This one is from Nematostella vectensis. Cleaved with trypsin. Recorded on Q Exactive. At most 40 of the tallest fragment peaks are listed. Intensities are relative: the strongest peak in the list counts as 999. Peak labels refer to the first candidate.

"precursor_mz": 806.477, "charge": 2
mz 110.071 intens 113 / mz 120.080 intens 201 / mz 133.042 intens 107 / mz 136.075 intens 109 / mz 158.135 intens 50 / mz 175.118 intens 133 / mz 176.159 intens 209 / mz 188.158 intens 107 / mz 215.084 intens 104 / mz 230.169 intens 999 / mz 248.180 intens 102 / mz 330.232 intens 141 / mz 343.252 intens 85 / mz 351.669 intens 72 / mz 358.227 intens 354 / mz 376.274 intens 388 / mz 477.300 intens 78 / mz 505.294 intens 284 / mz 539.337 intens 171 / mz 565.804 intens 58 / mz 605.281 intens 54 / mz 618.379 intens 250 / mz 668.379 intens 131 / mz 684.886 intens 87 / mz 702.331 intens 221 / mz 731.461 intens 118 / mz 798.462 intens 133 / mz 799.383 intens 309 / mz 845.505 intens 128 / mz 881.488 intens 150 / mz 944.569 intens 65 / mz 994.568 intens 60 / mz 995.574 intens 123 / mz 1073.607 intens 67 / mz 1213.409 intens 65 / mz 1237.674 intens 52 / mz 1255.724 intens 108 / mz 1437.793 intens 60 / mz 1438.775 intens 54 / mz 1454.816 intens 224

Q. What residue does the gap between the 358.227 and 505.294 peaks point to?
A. The residue mass of phenylalanine (F) is 147.068, which matches the gap of 147.067.

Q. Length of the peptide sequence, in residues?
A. Its length is 9 residues.

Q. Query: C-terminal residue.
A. It is lysine (K).

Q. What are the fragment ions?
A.
376.27,y1 +K[TMT6plex]
539.34,y2 +Y
668.38,y3 +E
881.49,y5 +NV
994.57,y6 +L
358.23,b1 +[TMT6plex]-Q
505.29,b2 +F
618.38,b3 +L
731.46,b4 +L
845.51,b5 +N
944.57,b6 +V
1073.61,b7 +E
330.23,a1
477.30,a2
120.08,F immonium
136.08,Y immonium
230.17,tag ion

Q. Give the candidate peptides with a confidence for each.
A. [TMT6plex]-QFLLNVEYK[TMT6plex]
Estimated probability: 0.99

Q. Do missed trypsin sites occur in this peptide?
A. No site was missed.

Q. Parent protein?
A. Staphylococcal nuclease domain-containing protein 1 (NEMVEDRAFT_v1g183195, A7RXU0), residues 813 to 821.

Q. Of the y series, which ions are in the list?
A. y1, y2, y3, y5 and y6.

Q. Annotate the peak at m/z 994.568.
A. You are looking at y6 at m/z 994.568, which corresponds to the last 6 residues (LNVEYK), charge 1+.